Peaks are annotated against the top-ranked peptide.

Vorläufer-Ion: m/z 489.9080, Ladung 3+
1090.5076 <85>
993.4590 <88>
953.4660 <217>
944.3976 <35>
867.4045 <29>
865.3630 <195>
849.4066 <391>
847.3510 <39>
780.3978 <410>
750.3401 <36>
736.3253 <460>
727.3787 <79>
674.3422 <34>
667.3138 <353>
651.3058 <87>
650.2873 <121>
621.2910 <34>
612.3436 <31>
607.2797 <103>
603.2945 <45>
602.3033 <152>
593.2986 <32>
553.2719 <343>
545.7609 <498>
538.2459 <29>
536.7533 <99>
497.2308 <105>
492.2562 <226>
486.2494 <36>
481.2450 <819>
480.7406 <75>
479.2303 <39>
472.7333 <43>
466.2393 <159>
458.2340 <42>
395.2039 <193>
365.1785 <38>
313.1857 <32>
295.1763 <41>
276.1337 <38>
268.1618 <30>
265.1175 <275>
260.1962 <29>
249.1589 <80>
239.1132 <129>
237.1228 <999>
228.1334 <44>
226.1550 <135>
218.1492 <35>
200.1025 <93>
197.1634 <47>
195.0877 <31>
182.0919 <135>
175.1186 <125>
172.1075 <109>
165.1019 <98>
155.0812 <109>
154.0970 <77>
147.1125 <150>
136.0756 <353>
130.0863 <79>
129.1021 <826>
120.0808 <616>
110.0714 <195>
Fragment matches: y1 (147.11); y4 (458.23); y5 (621.29); y6 (750.34); y7 (865.36); y8 (993.46); y8²⁺ (497.23); y9 (1090.51); y9²⁺ (545.76); y10²⁺ (602.30); b2 (265.12); y1-H2O (129.10); y1-NH3 (130.09); y5-H2O (603.29); y7-H2O (847.35); y9-H2O²⁺ (536.75); y10-H2O²⁺ (593.30); a2 (237.12); Imm-H (110.07); Imm-Y (136.08)
Peptide: TYLPKDEYSSHK
How sure: very high, 99%
Modifications: none | Precursor mass error: -1.4 ppm | Precursor neutral mass: 1466.702 Da | Order not fixed by the main ion series: T1-Y2, S9-H11
Likely interfering peptide: KLEDYGPR, 2+, precursor 489.26. Ions: y1 (175.12); y4 (492.26); y5 (607.28); y6 (736.33); y7 (849.41)

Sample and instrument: Taxonomy: Nasonia vitripennis. Protein digestion was performed with trypsin. The instrument in this experiment was Q Exactive HF.